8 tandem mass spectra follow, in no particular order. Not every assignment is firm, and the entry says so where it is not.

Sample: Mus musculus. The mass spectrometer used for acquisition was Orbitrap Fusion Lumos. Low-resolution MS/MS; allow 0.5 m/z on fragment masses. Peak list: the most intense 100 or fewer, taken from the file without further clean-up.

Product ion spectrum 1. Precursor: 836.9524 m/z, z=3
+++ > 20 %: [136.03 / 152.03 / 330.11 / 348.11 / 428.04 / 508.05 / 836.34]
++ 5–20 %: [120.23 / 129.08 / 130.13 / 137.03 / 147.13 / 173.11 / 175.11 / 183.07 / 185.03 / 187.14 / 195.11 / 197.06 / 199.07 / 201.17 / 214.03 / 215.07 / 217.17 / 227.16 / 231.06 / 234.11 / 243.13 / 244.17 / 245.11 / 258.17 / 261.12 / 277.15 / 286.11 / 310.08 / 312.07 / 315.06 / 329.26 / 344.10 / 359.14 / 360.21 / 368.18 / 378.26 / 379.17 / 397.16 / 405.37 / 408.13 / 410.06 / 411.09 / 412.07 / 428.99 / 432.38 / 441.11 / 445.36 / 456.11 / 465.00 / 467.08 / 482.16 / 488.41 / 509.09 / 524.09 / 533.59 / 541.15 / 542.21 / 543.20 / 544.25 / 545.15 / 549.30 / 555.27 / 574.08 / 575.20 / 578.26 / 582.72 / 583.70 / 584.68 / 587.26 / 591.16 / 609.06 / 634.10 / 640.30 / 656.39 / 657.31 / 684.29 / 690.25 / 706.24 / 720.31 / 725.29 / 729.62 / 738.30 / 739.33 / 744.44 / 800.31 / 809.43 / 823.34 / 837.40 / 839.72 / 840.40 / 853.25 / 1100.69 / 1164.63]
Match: DSGSDEDFLMEDDDDS[Phospho]DYGSSK (very strong, 98%)
Monoisotopic mass: 2507.8319 Da; Intensity explained: 25%; Species: Mus musculus
Fragment matches: 147.13 y1, 234.11 y2, 378.26 y4, 541.15 y5, 656.39 y6, 823.34 y7, 591.16 b6, 706.24 b7, 853.25 b8, 129.08 y1-H2O, 360.21 y4-H2O, 725.29 y7-H3PO4, 840.40 y8-H3PO4, 185.03 b2-H2O, 175.11 a2, 136.03 Y immonium, 542.21 y5 13C

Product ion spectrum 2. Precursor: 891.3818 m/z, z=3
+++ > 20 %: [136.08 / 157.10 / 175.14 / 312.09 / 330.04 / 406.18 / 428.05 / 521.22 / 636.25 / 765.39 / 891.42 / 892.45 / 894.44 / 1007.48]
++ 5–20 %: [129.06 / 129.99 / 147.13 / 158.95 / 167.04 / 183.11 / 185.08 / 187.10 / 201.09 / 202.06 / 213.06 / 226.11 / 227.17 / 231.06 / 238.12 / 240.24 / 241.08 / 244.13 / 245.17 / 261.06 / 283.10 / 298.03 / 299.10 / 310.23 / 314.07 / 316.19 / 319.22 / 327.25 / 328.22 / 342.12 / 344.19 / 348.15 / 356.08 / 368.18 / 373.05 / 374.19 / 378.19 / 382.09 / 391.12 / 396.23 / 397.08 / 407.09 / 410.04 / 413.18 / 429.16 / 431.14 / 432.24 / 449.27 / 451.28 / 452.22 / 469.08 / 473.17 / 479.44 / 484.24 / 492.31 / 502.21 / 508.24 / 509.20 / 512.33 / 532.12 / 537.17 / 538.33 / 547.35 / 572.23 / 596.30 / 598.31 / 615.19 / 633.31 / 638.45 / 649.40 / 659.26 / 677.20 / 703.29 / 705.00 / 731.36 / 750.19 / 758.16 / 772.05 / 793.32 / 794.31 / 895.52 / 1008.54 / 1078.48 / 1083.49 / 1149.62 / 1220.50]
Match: unidentified

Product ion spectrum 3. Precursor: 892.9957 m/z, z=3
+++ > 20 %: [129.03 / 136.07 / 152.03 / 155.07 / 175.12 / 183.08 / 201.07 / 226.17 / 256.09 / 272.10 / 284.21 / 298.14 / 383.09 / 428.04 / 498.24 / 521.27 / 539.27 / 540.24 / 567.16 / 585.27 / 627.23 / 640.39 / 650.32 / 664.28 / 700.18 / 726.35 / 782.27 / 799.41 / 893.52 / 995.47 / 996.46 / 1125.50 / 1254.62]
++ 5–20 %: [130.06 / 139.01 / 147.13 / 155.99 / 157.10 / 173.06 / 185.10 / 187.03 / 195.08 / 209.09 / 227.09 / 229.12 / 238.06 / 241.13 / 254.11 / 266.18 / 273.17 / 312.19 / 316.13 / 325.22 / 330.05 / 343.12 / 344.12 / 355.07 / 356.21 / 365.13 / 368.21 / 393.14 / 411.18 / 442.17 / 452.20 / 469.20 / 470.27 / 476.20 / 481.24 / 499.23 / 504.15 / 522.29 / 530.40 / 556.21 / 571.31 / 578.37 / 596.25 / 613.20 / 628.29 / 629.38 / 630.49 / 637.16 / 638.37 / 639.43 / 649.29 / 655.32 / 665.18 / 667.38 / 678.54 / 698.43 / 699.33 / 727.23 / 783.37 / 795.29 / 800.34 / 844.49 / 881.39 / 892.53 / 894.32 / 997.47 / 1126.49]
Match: EADIDS[Phospho]S[Phospho]DESDVEEDVDQPSAHK (moderate, 65%) or EADIDS[Phospho]SDES[Phospho]DVEEDVDQPSAHK (very weak, 20%) or EADIDSS[Phospho]DES[Phospho]DVEEDVDQPSAHK (very weak, 10%)
The fragments leave the site open.
Species: Mus musculus
Fragment matches, assuming the first: 147.13 y1, 284.21 y2, 355.07 y3, 442.17 y4, 539.27 y5, 667.38 y6, 782.27 y7, 881.39 y8, 996.46 y9, 1125.50 y10, 1254.62 y11, 201.07 b2, 316.13 b3, 266.18 y2-H2O, 521.27 y5-H2O, 649.29 y6-H2O, 183.08 b2-H2O, 298.14 b3-H2O, 411.18 b4-H2O, 613.20 b6-H3PO4, 173.06 a2, 650.32 y6-NH3 or y17-H2O+++, 540.24 y5 13C, 783.37 y7 13C, 1126.49 y10 13C

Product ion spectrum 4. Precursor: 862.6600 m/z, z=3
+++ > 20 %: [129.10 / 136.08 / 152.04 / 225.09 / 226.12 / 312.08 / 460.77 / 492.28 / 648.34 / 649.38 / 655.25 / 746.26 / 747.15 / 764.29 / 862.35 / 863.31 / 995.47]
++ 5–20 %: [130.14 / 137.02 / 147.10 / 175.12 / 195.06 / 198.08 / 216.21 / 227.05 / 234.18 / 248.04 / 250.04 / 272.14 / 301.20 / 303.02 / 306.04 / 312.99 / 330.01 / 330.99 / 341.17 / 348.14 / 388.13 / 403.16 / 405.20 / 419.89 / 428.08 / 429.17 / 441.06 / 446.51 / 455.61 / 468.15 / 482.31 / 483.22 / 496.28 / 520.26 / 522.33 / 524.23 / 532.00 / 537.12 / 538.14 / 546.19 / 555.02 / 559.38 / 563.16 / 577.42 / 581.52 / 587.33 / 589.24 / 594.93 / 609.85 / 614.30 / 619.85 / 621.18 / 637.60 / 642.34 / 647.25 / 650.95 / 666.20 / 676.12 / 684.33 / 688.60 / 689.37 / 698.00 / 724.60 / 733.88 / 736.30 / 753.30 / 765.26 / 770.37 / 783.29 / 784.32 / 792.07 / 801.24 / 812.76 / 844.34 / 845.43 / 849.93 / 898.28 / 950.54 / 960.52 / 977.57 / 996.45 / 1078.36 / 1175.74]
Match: unknown

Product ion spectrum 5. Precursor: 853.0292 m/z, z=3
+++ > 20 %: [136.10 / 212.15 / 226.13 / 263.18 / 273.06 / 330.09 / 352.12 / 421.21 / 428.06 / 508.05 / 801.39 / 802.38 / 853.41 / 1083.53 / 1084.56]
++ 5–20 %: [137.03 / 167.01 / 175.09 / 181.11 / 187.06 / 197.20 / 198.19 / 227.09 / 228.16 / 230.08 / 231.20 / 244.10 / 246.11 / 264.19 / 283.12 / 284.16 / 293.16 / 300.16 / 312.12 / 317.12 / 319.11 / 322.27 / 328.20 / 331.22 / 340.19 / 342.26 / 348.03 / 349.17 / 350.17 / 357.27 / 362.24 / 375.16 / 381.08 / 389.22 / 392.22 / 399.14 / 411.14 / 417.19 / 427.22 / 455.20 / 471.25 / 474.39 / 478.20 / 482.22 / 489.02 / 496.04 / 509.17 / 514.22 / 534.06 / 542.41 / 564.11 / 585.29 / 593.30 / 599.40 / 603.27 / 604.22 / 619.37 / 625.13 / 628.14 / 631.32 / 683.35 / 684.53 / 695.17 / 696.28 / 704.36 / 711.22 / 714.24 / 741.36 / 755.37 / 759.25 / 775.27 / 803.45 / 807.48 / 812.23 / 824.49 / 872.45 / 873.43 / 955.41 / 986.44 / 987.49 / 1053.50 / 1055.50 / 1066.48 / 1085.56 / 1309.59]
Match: S[Phospho]PTS[Phospho]PVT[Phospho]PELPQPNAPTEVEAR (weak, 60%) or S[Phospho]PT[Phospho]SPVT[Phospho]PELPQPNAPTEVEAR (very weak, 25%) or S[Phospho]PT[Phospho]S[Phospho]PVTPELPQPNAPTEVEAR (very weak, 10%)
The fragments leave the site open.
Species: Mus musculus
Fragment matches, assuming the first: 175.09 y1, 246.11 y2, 375.16 y3, 474.39 y4, 603.27 y5, 704.36 y6, 801.39 y7, 872.45 y8, 986.44 y9, 1083.53 y10, 542.41 y10++, 824.49 y15++, 585.29 y5-H2O, 1066.48 y10-NH3, 812.23 b7-H3PO4, 711.22 b6-H2O or y13++, 802.38 y7 13C, 873.43 y8 13C, 987.49 y9 13C, 1084.56 y10 13C

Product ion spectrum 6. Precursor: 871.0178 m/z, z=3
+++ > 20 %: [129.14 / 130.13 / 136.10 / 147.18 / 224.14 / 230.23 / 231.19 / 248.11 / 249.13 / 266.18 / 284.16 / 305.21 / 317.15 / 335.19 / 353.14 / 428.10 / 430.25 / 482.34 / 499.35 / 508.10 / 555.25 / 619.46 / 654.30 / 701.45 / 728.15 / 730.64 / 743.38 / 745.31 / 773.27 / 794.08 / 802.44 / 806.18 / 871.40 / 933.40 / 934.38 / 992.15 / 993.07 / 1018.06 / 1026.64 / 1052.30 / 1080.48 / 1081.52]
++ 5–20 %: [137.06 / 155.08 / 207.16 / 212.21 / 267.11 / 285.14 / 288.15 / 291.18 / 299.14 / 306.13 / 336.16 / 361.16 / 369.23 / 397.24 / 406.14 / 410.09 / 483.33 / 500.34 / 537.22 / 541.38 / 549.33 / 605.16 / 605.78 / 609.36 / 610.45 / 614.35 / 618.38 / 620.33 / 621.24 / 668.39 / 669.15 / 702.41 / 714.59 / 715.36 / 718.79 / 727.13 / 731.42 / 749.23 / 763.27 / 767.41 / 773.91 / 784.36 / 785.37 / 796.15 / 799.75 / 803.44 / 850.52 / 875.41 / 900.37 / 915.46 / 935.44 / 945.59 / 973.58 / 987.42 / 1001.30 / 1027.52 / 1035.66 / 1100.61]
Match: KHSPGEIT[Phospho]GPGGHFMTS[Phospho]DSS[Phospho]LTK (very weak, 15%) or KHSPGEIT[Phospho]GPGGHFMTSDS[Phospho]S[Phospho]LTK (very weak, 10%) or KHSPGEIT[Phospho]GPGGHFMTS[Phospho]DS[Phospho]SLTK (very weak, 10%) or KHSPGEITGPGGHFMTS[Phospho]DS[Phospho]S[Phospho]LTK (very weak, 10%) or anything else (weak, 55%)
The fragments leave the site open.
Fragment matches, assuming the first: 147.18 y1, 248.11 y2, 361.16 y3, 266.18 b2, 353.14 b3, 987.42 b9, 668.39 b13++, 129.14 y1-H2O, 430.25 y4-H3PO4, 900.37 y8-H3PO4, 335.19 b3-H2O, 1100.61 b12-H3PO4, 619.46 b13-H3PO4++

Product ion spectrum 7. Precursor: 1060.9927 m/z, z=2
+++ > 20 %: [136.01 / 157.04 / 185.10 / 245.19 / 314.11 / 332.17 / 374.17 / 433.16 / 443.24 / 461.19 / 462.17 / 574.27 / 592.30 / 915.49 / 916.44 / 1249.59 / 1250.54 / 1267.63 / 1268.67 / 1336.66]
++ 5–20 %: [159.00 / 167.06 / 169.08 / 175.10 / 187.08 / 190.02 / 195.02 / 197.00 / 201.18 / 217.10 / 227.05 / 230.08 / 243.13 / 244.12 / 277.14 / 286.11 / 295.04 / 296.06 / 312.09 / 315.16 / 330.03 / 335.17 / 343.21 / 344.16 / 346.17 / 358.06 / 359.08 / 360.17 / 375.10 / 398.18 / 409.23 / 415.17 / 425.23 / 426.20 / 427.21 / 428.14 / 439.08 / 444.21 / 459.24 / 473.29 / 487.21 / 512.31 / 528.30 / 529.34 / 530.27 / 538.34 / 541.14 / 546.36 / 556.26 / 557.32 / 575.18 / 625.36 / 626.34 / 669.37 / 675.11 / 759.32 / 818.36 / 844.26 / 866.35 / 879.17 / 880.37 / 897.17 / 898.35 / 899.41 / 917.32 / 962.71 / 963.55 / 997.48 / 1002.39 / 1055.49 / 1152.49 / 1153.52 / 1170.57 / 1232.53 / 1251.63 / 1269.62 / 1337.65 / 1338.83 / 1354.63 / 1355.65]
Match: SPFEIIS[Phospho]PPASPPEMTGQR (moderate, 65%) or S[Phospho]PFEIISPPASPPEMTGQR (very weak, 35%)
The fragments leave the site open.
Species: Mus musculus
Fragment matches, assuming the first: 175.10 y1, 360.17 y3, 592.30 y5, 818.36 y7, 915.49 y8, 1002.39 y9, 1170.57 y11, 1267.63 y12, 185.10 b2, 332.17 b3, 574.27 b5, 286.11 y2-NH3, 343.21 y3-NH3, 1055.49 y10-H2O, 1336.66 y13-H3PO4, 167.06 b2-H2O, 314.11 b3-H2O, 443.24 b4-H2O, 556.26 b5-H2O, 669.37 b6-H2O, 433.16 a4, 546.36 a5, 157.04 a2 or y1-H2O, 461.19 b4 or y4, 575.18 b5 13C, 916.44 y8 13C, 1268.67 y12 13C, 1337.65 y13-H3PO4 13C

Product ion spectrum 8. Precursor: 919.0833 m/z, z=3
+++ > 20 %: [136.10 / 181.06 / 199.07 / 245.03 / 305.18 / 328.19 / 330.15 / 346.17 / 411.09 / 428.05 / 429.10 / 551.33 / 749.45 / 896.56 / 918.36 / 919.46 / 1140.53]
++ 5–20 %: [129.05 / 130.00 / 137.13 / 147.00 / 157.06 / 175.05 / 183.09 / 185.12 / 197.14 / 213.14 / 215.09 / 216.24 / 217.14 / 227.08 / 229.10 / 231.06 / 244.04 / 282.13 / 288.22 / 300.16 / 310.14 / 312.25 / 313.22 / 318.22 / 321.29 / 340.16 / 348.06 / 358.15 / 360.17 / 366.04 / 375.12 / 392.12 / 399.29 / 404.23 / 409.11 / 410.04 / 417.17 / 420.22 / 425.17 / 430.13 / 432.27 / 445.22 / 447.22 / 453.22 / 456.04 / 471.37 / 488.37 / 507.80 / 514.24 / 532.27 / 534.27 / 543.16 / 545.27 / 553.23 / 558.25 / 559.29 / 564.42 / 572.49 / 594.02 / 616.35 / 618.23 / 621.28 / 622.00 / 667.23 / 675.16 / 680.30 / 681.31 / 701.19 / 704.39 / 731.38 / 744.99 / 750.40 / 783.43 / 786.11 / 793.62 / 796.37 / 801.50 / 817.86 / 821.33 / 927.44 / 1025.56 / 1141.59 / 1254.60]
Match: ESETFSDSS[Phospho]PIEIIDEFPTFVSAK (moderate, 80%) or ESETFSDS[Phospho]SPIEIIDEFPTFVSAK (very weak, 15%)
The fragments leave the site open.
Species: Mus musculus
Fragment matches, assuming the first: 305.18 y3, 404.23 y4, 551.33 y5, 749.45 y7, 896.56 y8, 1025.56 y9, 1140.53 y10, 217.14 b2, 346.17 b3, 447.22 b4, 796.37 b7, 288.22 y3-NH3, 199.07 b2-H2O, 328.19 b3-H2O, 750.40 y7 13C, 1141.59 y10 13C